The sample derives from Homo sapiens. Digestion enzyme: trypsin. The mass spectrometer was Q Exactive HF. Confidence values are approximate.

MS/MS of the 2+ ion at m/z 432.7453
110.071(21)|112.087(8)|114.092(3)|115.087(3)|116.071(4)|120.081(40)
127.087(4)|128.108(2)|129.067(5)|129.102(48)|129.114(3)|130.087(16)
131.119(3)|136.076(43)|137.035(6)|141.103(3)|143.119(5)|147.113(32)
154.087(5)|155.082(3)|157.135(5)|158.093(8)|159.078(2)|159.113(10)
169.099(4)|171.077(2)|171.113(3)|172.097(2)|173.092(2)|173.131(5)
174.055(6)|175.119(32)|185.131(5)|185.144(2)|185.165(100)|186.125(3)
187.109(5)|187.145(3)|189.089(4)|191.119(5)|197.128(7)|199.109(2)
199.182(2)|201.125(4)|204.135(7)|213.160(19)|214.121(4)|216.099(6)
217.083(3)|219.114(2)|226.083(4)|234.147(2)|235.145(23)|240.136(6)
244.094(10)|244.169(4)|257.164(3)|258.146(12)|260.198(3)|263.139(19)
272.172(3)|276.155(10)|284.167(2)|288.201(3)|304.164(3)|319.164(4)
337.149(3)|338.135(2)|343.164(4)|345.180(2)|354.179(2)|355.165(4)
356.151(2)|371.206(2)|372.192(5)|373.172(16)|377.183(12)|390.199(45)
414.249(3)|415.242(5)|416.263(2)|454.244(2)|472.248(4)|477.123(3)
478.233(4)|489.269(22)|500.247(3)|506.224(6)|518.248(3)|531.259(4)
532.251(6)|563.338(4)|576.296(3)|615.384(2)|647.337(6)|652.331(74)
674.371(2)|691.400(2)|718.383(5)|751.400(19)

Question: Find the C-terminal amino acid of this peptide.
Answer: K, lysine.

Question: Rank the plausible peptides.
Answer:
  IVYVNEK, probability 0.99

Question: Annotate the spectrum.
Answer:
y1: 147.113
y2: 276.155
y3: 390.199
y4: 489.269
y5: 652.331
y6: 751.400
b2: 213.160
b6: 718.383
y1-H2O: 129.102
y1-NH3: 130.087
y2-H2O: 258.146
y3-H2O: 372.192
y3-NH3: 373.172
a2: 185.165
int VN-CO: 186.125
int VN: 214.121
int NE-CO: 216.099
int NE-H2O: 226.083
int VY-CO: 235.145
int NE: 244.094
int VY: 263.139
int VNE: 343.164
int YVN: 377.183
int YVNE: 506.224
immonium Y: 136.076

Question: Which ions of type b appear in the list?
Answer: b2 and b6.